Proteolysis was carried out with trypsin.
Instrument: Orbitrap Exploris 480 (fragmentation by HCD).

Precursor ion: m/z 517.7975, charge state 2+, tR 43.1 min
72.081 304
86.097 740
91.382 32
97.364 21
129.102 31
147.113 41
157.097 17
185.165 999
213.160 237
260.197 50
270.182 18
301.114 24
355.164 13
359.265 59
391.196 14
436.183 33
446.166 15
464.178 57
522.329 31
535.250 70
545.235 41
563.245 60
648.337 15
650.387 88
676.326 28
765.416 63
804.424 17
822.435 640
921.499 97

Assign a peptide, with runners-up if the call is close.
1. LVGN[+0.9840]GAYVLK: confident, 99%

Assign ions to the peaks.
* 147.113 = y1
* 260.197 = y2
* 359.265 = y3
* 522.329 = y4
* 650.387 = y6
* 765.416 = y7
* 822.435 = y8
* 921.499 = y9
* 213.160 = b2
* 270.182 = b3
* 676.326 = b7
* 129.102 = y1-H2O
* 185.165 = a2
* 648.337 = a7
* 157.097 = internal VG
* 301.114 = internal GN[+0.9840]GA
* 391.196 = internal GAYV
* 72.081 = immonium V
* 86.097 = immonium L/I

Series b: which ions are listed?
b2, b3 and b7.

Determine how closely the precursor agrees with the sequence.
The theoretical m/z is 517.7977, which gives an error of -0.3 ppm.

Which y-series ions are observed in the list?
y1, y2, y3, y4, y6, y7, y8 and y9.

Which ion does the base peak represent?
Assignment for m/z 185.165: a2, i.e. the first 2 residues (LV), charge 1+, minus CO.